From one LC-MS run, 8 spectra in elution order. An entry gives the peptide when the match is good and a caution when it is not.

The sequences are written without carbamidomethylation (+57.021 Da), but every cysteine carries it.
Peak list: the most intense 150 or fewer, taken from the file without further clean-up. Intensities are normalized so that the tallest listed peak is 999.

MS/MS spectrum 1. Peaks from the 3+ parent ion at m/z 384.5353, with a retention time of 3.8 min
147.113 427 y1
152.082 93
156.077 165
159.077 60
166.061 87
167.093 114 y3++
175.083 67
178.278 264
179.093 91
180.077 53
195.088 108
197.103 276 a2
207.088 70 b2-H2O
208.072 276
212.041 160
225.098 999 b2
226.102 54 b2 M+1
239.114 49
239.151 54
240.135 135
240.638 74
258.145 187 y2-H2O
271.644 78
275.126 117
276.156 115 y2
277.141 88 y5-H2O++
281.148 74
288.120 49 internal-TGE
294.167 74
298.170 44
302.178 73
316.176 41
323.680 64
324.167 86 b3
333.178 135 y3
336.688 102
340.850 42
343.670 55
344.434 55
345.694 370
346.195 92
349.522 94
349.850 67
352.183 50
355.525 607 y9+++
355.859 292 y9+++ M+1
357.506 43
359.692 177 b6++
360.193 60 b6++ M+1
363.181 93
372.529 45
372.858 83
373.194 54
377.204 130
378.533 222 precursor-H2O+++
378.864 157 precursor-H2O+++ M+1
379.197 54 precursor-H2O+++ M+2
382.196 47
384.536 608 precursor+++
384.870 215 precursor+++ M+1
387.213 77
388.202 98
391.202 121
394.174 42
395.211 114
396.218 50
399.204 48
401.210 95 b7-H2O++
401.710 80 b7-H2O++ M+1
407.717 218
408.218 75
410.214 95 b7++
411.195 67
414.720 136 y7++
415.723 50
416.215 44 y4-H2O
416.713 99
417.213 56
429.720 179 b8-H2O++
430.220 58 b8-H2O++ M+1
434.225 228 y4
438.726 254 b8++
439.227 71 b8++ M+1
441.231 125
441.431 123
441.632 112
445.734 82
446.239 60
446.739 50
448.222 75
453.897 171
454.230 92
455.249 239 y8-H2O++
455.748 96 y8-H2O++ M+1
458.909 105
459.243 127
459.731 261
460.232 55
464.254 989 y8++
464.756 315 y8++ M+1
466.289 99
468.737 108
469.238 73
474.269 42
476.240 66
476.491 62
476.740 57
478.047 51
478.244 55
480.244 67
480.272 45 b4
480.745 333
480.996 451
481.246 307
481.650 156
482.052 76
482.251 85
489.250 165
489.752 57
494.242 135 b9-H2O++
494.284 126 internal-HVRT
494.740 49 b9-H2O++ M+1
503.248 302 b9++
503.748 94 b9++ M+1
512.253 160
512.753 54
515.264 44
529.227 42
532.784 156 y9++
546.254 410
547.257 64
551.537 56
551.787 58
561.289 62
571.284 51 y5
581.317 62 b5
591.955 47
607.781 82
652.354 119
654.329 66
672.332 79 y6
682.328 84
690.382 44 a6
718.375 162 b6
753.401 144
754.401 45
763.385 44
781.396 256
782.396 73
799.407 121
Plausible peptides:
1. SHVRTHTGEK, 99%
Modified residues: none

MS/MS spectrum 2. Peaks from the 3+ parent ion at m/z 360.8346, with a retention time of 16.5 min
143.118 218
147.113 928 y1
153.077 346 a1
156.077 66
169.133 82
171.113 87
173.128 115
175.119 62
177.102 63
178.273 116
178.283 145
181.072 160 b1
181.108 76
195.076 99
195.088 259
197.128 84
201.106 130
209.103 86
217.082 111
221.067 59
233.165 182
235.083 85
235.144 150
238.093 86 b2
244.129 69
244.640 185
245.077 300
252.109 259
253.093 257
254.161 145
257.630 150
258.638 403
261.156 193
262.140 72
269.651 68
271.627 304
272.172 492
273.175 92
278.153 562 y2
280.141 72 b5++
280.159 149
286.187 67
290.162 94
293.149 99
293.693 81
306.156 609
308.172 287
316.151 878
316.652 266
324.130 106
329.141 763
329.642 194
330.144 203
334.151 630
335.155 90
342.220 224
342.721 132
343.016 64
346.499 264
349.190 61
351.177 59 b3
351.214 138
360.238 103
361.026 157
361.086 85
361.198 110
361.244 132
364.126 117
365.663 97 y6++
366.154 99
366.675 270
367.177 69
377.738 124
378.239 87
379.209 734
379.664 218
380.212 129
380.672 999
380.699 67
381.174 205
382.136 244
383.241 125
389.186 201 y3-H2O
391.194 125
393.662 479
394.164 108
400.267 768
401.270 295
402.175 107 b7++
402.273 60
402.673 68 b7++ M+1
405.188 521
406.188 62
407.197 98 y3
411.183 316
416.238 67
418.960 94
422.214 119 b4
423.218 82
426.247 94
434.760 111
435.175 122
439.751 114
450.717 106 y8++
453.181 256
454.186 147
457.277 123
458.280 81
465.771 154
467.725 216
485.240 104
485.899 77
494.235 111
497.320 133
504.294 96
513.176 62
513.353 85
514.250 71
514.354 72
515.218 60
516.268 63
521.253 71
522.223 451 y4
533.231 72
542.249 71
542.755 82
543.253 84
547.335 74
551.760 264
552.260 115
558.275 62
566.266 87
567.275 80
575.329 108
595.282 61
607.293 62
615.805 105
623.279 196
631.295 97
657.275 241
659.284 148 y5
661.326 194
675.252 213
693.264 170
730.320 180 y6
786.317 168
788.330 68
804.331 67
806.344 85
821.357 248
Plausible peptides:
1. [Carbamyl]-HGLAHDEMK, 85%
Modified residues: carbamylation on the N-terminus

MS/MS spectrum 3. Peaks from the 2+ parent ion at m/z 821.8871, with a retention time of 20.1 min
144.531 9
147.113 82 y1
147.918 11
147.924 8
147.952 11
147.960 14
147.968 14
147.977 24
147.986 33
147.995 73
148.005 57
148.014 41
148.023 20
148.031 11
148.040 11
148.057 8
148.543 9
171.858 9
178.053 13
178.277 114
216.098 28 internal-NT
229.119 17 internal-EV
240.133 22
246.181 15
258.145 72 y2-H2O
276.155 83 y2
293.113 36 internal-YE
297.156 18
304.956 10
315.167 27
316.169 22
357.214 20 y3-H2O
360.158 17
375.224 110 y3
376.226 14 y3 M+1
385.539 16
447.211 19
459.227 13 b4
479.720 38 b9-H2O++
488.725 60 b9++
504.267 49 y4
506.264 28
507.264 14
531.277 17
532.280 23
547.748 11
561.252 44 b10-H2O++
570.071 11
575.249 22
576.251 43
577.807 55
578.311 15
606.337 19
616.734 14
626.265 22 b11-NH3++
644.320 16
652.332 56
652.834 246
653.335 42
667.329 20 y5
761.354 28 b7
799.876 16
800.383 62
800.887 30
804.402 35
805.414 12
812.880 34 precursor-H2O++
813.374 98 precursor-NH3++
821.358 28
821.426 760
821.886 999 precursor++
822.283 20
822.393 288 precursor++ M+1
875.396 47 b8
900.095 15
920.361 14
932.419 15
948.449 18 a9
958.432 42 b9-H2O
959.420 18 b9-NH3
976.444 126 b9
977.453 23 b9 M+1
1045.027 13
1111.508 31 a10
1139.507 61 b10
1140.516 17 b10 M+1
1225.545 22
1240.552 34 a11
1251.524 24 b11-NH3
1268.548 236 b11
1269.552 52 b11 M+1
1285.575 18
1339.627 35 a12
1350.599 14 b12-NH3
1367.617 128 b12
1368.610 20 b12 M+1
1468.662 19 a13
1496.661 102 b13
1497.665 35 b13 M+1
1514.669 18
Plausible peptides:
1. [Carbamyl]-GTRTTSNNTYEVEK, 70%

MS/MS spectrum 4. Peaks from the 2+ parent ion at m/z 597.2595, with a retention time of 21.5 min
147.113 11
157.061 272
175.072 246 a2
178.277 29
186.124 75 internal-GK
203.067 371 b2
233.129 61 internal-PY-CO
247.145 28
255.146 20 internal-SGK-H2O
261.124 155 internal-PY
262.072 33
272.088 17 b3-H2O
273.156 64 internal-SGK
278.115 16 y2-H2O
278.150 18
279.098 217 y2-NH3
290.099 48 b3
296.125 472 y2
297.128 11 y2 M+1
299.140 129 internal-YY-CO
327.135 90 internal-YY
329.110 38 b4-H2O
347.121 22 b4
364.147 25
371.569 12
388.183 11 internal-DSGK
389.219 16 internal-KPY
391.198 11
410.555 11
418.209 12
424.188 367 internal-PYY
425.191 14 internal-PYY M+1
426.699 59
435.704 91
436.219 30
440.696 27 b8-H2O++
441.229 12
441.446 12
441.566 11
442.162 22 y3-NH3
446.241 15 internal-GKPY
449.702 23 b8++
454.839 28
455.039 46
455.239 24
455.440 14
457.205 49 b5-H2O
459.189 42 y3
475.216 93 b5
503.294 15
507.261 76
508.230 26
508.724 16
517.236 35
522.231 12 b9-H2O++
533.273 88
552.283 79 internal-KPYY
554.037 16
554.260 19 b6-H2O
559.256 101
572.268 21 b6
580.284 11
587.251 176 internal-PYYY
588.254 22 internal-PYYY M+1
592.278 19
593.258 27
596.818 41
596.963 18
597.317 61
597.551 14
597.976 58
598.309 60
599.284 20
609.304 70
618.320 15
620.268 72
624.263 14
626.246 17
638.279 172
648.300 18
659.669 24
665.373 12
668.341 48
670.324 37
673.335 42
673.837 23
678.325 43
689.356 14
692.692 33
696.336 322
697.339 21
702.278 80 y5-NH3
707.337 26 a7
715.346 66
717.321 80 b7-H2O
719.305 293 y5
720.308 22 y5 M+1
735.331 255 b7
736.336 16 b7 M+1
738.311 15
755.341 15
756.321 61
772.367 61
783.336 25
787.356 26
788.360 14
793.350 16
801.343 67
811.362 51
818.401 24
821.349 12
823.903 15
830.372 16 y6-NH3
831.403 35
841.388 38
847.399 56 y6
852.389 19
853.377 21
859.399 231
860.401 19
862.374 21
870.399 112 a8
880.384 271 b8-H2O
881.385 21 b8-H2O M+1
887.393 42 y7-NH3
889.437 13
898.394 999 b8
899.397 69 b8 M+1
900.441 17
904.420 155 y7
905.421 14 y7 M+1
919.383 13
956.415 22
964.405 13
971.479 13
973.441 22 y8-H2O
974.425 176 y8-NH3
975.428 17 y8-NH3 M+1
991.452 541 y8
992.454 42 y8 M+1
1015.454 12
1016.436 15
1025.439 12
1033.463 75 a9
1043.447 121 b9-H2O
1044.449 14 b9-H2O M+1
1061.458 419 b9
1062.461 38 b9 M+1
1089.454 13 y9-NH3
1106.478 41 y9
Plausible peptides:
1. SDSGKPYYYN, 99%
Modified residues: none

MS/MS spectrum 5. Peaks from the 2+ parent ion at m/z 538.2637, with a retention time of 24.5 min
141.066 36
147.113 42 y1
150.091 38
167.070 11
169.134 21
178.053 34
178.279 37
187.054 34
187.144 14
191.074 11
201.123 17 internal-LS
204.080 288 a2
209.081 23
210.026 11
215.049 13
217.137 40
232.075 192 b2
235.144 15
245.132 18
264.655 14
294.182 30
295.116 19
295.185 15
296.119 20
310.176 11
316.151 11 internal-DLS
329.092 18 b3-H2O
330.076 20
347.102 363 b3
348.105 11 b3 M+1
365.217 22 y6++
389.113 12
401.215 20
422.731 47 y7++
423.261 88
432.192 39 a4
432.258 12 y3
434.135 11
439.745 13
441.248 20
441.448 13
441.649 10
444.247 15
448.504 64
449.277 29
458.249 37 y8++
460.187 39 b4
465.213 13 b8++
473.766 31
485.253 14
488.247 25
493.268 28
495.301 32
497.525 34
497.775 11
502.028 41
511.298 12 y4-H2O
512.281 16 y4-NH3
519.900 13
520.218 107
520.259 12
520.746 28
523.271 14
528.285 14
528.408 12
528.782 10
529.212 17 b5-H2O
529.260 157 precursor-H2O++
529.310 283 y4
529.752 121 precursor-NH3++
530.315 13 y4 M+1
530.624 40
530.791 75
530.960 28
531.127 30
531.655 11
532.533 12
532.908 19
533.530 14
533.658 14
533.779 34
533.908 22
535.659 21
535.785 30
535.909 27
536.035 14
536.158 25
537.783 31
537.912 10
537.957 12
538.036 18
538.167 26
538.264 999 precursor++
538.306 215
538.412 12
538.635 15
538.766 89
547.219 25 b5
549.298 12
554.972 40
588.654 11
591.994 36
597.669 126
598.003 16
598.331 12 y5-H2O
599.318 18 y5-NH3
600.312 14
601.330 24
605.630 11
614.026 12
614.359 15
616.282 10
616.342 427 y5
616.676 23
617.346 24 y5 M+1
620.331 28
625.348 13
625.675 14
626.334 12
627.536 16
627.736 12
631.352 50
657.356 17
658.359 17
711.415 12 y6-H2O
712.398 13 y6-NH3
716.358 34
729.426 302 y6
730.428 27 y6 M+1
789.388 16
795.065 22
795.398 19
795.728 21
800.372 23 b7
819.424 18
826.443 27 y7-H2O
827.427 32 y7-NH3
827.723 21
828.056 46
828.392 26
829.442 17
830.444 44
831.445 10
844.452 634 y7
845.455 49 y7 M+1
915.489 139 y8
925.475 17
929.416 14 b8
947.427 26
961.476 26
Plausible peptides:
1. CADLSPREK, 99%
Modified residues: only the fixed ones

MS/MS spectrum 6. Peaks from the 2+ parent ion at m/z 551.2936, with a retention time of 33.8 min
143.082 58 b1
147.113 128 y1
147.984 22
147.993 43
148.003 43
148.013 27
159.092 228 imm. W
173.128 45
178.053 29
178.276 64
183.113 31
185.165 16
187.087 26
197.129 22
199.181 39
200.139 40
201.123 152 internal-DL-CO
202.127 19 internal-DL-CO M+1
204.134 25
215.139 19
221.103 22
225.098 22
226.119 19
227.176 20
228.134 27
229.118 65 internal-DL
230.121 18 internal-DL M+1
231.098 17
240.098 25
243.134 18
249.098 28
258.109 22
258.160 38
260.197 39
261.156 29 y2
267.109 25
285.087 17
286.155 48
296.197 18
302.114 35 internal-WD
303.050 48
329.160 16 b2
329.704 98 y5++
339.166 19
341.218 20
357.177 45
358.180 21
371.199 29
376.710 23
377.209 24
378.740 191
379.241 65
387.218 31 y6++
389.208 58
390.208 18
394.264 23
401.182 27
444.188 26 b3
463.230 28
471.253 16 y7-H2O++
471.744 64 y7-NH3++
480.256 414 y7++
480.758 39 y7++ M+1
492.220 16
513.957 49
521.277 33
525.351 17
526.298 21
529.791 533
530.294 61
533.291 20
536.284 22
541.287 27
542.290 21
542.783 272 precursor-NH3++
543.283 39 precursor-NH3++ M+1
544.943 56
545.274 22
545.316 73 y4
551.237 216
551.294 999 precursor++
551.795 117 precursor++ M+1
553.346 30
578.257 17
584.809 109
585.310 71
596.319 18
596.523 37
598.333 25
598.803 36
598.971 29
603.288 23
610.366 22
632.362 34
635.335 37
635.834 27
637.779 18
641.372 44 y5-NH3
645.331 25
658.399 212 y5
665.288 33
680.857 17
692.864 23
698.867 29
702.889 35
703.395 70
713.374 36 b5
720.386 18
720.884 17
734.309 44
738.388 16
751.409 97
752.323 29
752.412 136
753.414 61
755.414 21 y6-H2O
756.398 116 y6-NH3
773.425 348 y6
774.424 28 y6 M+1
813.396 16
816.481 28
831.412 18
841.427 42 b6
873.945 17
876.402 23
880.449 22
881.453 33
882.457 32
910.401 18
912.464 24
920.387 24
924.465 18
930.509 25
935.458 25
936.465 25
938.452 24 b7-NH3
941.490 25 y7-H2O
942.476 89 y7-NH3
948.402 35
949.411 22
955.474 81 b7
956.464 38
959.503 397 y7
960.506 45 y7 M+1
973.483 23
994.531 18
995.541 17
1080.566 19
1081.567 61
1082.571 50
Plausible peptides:
1. [Carbamyl]-VWDLRQNK, 85%
Modified residues: carbamylation on the N-terminus

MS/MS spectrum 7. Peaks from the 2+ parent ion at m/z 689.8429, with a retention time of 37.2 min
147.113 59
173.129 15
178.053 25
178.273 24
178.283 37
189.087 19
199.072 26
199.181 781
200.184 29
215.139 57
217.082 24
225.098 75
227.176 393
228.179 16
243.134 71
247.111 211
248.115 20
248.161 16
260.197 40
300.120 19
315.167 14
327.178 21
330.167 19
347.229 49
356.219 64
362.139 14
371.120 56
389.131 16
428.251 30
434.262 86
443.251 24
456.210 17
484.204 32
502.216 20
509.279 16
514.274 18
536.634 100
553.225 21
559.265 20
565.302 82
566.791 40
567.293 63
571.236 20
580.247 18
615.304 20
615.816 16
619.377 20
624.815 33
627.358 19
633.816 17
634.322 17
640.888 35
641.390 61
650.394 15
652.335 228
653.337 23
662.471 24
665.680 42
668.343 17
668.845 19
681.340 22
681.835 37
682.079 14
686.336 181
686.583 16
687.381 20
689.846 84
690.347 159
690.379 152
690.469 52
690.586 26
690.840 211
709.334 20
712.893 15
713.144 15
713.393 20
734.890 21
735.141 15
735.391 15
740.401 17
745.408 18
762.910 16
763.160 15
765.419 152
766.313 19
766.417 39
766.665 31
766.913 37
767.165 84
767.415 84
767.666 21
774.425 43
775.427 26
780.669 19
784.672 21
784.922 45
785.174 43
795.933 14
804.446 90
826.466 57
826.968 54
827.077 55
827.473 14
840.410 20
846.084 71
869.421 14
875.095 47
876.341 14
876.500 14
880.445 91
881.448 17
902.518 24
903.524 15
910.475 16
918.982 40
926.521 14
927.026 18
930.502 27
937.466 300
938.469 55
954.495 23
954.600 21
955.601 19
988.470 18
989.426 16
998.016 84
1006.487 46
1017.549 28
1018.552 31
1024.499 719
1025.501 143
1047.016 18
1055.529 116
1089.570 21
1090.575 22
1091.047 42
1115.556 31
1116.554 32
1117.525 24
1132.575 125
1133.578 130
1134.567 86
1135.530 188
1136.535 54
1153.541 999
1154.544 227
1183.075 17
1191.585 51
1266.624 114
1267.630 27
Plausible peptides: unassigned

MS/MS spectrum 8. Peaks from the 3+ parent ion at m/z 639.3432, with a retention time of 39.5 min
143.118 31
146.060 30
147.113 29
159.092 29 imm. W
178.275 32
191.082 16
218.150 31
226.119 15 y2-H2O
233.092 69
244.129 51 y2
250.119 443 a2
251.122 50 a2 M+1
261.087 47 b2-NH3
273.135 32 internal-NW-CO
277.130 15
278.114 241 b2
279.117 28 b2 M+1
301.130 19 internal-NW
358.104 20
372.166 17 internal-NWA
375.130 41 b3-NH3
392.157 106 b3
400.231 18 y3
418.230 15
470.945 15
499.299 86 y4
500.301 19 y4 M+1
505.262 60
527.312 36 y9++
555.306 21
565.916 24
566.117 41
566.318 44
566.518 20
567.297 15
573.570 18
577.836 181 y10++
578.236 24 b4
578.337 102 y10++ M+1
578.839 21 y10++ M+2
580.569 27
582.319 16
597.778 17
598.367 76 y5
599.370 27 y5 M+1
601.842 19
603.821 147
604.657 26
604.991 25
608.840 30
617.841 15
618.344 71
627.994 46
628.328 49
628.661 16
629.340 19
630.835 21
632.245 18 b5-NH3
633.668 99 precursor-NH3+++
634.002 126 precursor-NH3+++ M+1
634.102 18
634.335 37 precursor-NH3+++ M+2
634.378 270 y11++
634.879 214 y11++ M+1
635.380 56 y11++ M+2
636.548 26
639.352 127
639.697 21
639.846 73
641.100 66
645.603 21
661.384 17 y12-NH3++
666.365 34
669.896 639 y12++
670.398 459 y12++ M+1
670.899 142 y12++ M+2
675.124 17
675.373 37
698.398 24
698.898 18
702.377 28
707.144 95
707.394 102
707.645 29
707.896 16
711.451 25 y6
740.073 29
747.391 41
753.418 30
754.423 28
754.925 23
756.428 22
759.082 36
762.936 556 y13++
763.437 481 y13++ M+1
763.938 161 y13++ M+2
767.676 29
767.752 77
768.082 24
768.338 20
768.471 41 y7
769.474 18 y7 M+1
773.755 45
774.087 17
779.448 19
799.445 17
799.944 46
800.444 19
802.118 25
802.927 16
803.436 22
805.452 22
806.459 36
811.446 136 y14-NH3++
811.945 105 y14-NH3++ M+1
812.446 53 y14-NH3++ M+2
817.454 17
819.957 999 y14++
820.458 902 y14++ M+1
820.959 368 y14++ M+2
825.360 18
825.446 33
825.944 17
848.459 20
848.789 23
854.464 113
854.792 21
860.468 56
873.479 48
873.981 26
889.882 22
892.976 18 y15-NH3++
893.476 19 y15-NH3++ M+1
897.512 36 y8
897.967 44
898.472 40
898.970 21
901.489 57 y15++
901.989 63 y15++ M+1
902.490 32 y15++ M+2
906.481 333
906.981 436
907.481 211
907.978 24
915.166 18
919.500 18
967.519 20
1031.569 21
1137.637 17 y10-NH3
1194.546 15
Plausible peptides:
1. NYNWAITREGLVVRPQ, 99%
Modified residues: none

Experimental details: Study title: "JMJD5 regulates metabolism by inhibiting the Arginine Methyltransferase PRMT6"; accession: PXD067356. Species listed for the study: Homo sapiens and Mus musculus. Peptides were produced with trypsin as the protease. The mass spectrometer used was Orbitrap Fusion Lumos, with HCD as the fragmentation method.